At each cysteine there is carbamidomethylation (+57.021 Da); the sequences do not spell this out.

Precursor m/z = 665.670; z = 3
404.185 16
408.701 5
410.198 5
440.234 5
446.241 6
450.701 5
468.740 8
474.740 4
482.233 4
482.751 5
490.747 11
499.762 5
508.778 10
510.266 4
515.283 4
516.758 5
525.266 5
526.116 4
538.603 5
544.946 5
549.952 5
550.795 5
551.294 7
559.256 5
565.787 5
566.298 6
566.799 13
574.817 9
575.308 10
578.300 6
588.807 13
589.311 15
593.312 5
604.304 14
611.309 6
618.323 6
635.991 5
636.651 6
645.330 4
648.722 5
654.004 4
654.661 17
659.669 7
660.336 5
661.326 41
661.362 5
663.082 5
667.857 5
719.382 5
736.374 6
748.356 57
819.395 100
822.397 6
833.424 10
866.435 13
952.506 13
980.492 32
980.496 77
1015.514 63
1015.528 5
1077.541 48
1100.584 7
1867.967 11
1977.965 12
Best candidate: FPHLLSNGNPVASGSLDGGR (confidence 90%)
PTMs: none | Theoretical neutral mass: 1993.9970 Da | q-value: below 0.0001 | From protein: Aminopeptidase N (pepN, P37893) | Location: 154-173 | Measured neutral mass: 1993.988 Da | Order not shown by the fragments: F1-G8, S15-L16, D17-R20
Assigned peaks:
404.185	y4
410.198	y9++
482.233	b9-NH3++
490.747	b9++
588.807	b11++
589.311	b11++ isotope
604.304	y6
659.669	parent-H2O+++
661.326	y7
667.857	b13++
748.356	y8
819.395	y9
866.435	b8
980.496	b9
1015.514	y11
1077.541	b10

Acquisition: Derived from Caulobacter vibrioides NA1000. The sample: strain: NA1000; medium: PYE. Proteins were proteolysed with trypsin. Instrument for these spectra: timsTOF Pro.